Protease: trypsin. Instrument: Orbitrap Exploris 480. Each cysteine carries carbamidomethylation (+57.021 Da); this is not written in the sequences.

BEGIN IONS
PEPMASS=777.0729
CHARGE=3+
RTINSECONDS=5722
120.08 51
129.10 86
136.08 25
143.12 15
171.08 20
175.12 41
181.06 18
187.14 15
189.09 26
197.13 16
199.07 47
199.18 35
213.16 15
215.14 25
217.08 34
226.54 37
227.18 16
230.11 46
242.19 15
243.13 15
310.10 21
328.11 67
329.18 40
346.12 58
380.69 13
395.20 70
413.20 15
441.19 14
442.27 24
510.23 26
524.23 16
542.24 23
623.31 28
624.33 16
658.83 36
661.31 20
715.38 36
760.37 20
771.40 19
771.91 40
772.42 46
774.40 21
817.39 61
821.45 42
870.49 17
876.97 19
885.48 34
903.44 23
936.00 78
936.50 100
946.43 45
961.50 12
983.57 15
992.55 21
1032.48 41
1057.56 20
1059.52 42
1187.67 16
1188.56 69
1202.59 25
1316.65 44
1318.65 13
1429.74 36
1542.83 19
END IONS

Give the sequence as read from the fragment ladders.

The precursor, m/z 777.0729 with charge state 3+, has neutral mass 2328.197 Da.

y ladder as read from the C-terminus, with water plus a proton (19.018) as the base:
y1 175.12: +156.10 = R
y3 395.20: +220.08 = a gap that may be G + Y (this step gives no order)
y4 510.23: +115.03 = D
y5 623.31: +113.08 = L/I
y6 760.37: +137.06 = H
y7 817.39: +57.02 = G
y8 946.43: +129.04 = E
y9 1059.52: +113.09 = L/I
y10 1188.56: +129.04 = E
y11 1316.65: +128.09 = K
y12 1429.74: +113.09 = L/I
y13 1542.83: +113.09 = L/I
From: last y ion; to: whole peptide (MH+); difference: 786.37 = unidentified residues

The b series is read from the N-terminus and starts from a proton (1.007):
b2 217.08: +216.07 = a gap that may be D + T, or E + S (this step gives no order)
b3 346.12: +129.04 = E

The complement of y 1542.83 lies 441.26 from b 346.12: unidentified residues

These singly charged ions give only part of the sequence: <216.07>E<441.26>LLKELEGHLD<220.08>R. L = Leu or Ile.

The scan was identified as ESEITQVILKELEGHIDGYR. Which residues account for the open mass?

216.07: ES, 216.075 by calculation
441.26: ITQV, 441.259 by calculation
220.08: GY, 220.085 by calculation
Its calculated mass is 2328.196 Da, and the precursor gives 2328.197.

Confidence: 0.99
Fragment annotation:
y_16²⁺ 13C: 936.50
y_16²⁺: 936.00
y_3: 395.20
y_10: 1188.56
b_3-H2O: 328.11
y_7: 817.39
b_3: 346.12
b_2-H2O: 199.07
y_13²⁺ 13C: 772.42
internal TQ: 230.11
y_8: 946.43
y_11: 1316.65
y_14²⁺: 821.45
y_9: 1059.52
y_1: 175.12
y_13²⁺: 771.91
internal TQV: 329.18
y_11²⁺: 658.83
y_12²⁺: 715.38
y_12: 1429.74
internal IL-CO: 199.18
b_2: 217.08
y_15²⁺: 885.48
y_5: 623.31
a_2: 189.09
y_4: 510.23
internal IT: 215.14
imm. Y: 136.08
internal ITQV: 442.27
b_5-H2O: 542.24
y_17²⁺: 992.55
y_6: 760.37
y_13: 1542.83
internal IT-H2O: 197.13
internal IL: 227.18
internal EI: 243.13
internal LK: 242.19
internal IT-CO: 187.14
internal VI: 213.16
b_4-H2O: 441.19
y_6²⁺: 380.69